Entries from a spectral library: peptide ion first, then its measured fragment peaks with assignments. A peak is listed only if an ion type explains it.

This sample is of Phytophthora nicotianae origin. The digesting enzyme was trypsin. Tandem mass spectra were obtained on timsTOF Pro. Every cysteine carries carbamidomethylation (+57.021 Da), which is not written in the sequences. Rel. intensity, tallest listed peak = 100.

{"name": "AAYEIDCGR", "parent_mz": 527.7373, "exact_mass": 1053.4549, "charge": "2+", "x": [392.168, 435.188, 507.201, 620.287, 731.313, 749.325, 912.391], "rel": [13, 10, 35, 93, 12, 100, 57], "ion": ["y3", "b4", "y4", "y5", "y6-H2O", "y6", "y7"]}
Conf.: very strong, 99%